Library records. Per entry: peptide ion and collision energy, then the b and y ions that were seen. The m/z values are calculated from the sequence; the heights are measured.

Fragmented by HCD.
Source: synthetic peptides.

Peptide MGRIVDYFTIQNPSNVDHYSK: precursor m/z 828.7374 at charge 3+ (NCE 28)
147.113 14 y1
199.108 15 y3 2+
234.145 10 y2
523.749 33 y9 2+
534.267 24 y4
542.268 14 b9 2+
580.770 11 y10 2+
644.799 10 y11 2+
649.294 12 y5
672.350 29 b6
719.861 16 b12 2+
835.413 33 b7
862.405 15 y7
918.459 10 b16 2+
949.437 18 y8
982.482 31 b8
1046.490 100 y9
1083.529 78 b9
1160.533 40 y10
1196.613 26 b10
1288.592 9 y11
1324.672 20 b11
1438.715 22 b12

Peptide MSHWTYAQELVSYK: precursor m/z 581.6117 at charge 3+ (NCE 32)
147.113 39 y1
199.108 3 y3 2+
305.184 2 y5 2+
310.176 31 y2
322.136 3 b5 2+
356.139 26 b3
397.208 100 y3
403.668 5 b6 2+
433.735 2 y7 2+
439.187 7 b7 2+
496.277 69 y4
503.216 7 b8 2+
542.218 21 b4
567.737 7 b9 2+
609.361 63 y5
643.266 35 b5
738.403 78 y6
762.878 4 y12 2+
806.329 30 b6
866.462 32 y7
877.366 30 b7
937.499 14 y8
1005.425 9 b8
1134.467 10 b9

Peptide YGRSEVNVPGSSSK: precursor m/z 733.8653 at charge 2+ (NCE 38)
147.113 18 y1
221.092 1 b2
234.145 28 y2
321.177 23 y3
377.193 7 b3
403.693 8 b7 2+
408.209 14 y4
453.227 3 b8 2+
464.225 2 b4
465.230 13 y5
562.283 100 y6
593.268 14 b5
661.352 6 y7
692.336 10 b6
775.394 2 y8
806.379 75 b7
874.463 2 y9
905.448 59 b8
1002.500 2 b9
1003.505 1 y10
1059.522 7 b10
1146.554 5 b11
1233.586 4 b12
1320.618 2 b13

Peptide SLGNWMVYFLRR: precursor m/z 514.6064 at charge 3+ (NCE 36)
175.119 25 y1
201.123 14 b2
377.722 2 y5 2+
427.256 2 y6 2+
492.776 12 y7 2+
585.816 19 y8 2+
642.837 9 y9 2+
671.348 100 y10 2+
727.890 3 y11 2+
754.436 8 y5
853.504 4 y6
984.545 3 y7

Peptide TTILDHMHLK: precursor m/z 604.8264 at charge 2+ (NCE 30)
147.113 42 y1
203.103 51 b2
260.197 21 y2
316.187 14 b3
333.181 5 y5 2+
397.256 28 y3
447.237 23 y7 2+
475.232 22 b8 2+
503.779 71 y8 2+
528.296 19 y4
531.774 5 b9 2+
554.303 20 y9 2+
665.355 43 y5
681.357 6 b6
780.382 65 y6
812.397 6 b7
893.466 100 y7
949.456 25 b8
1006.550 54 y8
1062.540 12 b9

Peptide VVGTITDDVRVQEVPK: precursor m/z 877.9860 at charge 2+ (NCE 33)
147.113 13 y1
199.144 20 b2
244.166 100 y2
256.166 8 b3
343.234 10 y3
357.213 12 b4
470.297 2 b5
472.277 2 y4
535.304 1 y9 2+
600.335 1 y5
643.341 3 y11 2+
699.404 1 y6
699.883 2 y12 2+
706.873 4 b13 2+
750.407 3 y13 2+
778.918 13 y14 2+
828.452 7 y15 2+
855.505 4 y7
954.573 19 y8
1069.600 8 y9
1155.637 4 b11
1184.627 8 y10
1283.695 3 b12
1285.675 30 y11
1398.759 11 y12
1412.738 37 b13
1499.806 3 y13
1511.806 30 b14
1556.828 15 y14

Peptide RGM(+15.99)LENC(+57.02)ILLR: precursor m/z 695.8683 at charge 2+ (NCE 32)
175.119 100 y1
214.130 3 b2
288.203 5 y2
359.171 2 b6 2+
361.165 4 b3
401.287 7 y3
439.186 13 b7 2+
495.728 5 b8 2+
514.371 5 y4
552.270 2 b9 2+
589.307 2 y9 2+
603.292 9 b5
674.402 5 y5
717.335 4 b6
788.445 25 y6
877.365 13 b7
917.487 14 y7
990.450 14 b8
1030.571 11 y8
1103.534 14 b9
1177.607 3 y9
1216.618 10 b10
1234.628 8 y10

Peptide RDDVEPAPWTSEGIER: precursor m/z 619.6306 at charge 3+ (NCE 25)
175.119 1 y1
304.162 2 y2
308.140 2 b5 2+
345.674 1 y6 2+
356.667 12 b6 2+
387.162 1 b3
392.185 6 b7 2+
396.198 3 y7 2+
417.246 1 y3
440.712 5 b8 2+
474.267 10 y4
486.231 3 b4
489.238 1 y8 2+
533.751 2 b9 2+
537.764 100 y9 2+
573.283 1 y10 2+
584.275 6 b10 2+
603.310 6 y5
615.273 38 b5
621.809 4 y11 2+
690.342 17 y6
712.326 1 b6
783.363 97 b7
791.389 30 y7
977.469 11 y8
1066.495 3 b9
1074.521 24 y9
1145.559 1 y10
1167.543 1 b10
1242.611 1 y11

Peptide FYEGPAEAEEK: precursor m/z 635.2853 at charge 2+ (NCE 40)
147.113 79 y1
276.155 49 y2
311.139 67 b2
387.187 69 y7 2+
405.198 35 y3
476.235 100 y4
480.219 6 y9 2+
605.278 52 y5
676.315 29 y6
773.368 53 y7
830.389 88 y8
959.432 44 y9

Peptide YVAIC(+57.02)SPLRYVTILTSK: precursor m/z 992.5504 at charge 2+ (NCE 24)
147.113 19 y1
234.145 67 y2
334.176 21 b3
335.193 51 y3
447.260 18 b4
448.277 100 y4
561.361 29 y5
662.408 46 y6
712.374 52 b12 2+
768.916 47 b13 2+
769.424 19 y13 2+
825.966 31 y14 2+
861.485 63 y15 2+
875.982 35 b15 2+
1322.693 36 b11
1423.740 42 b12
1536.824 99 b13
1537.841 50 y13
1649.908 90 b14
1650.925 53 y14
1750.956 31 b15

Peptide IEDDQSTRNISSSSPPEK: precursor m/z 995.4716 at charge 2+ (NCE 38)
147.113 10 y1
243.134 11 b2
276.155 8 y2
358.161 4 b3
373.208 54 y3
470.261 100 y4
530.239 3 b9 2+
557.293 7 y5
644.325 3 y6
759.381 3 y14 2+
816.895 3 y15 2+
945.427 8 b8
1059.470 11 b9
1172.554 6 b10
1201.617 3 y11
1259.586 3 b11
1346.618 4 b12
1433.650 7 b13
1520.682 19 b14

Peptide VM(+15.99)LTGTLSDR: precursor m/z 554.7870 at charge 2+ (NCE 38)
175.119 43 y1
247.111 48 b2
290.146 3 y2
360.195 5 b3
377.178 9 y3
490.262 8 y4
591.310 10 y5
648.331 51 y6
749.379 81 y7
819.428 2 b8
862.463 100 y8
1009.498 4 y9

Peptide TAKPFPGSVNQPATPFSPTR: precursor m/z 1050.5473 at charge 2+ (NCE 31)
173.092 4 b2
175.119 8 y1
301.187 10 b3
373.219 35 y3
398.240 13 b4
460.251 9 y4
545.308 41 b5
642.361 4 b6
704.373 58 y6
778.397 100 y15 2+
786.414 3 b8
805.420 10 y7
851.931 15 y16 2+
876.457 4 y8
885.483 4 b9
900.457 41 y17 2+
964.505 39 y18 2+
973.510 84 y9
1000.023 4 y19 2+
1101.569 17 y10
1127.584 6 b11
1215.612 33 y11
1396.722 6 b14
1401.712 10 y13
1458.734 15 y14
1555.786 100 y15
1702.855 12 y16
1799.907 50 y17